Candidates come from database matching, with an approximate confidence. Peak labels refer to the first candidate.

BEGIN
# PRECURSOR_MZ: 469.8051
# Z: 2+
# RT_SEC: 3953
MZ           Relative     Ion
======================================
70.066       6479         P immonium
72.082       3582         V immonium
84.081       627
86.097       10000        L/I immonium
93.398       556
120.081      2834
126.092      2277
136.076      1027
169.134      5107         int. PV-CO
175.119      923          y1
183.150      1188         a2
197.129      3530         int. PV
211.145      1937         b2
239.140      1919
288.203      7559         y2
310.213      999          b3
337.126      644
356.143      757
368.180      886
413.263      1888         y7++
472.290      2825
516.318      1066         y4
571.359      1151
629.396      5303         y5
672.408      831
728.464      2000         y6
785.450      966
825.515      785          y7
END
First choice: LPVIIDLR, probability 0.99
Elemental formula: C44H79N11O11; Monoisotopic mass: 937.5961 Da; Precursor error: -0.4 ppm; Share of listed intensity explained: 75%; Backbone bonds with an ion: 6 of 7; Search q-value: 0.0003; Species: Homo sapiens; Residues whose order the peaks leave open: I5-D6

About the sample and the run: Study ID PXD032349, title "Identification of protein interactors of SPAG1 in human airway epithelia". This one is from Homo sapiens. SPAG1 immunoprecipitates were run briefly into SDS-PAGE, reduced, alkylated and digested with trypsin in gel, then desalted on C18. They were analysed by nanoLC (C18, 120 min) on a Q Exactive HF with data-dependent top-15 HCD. Cleaved with trypsin. Tandem mass spectra were obtained on Q Exactive HF by means of HCD fragmentation.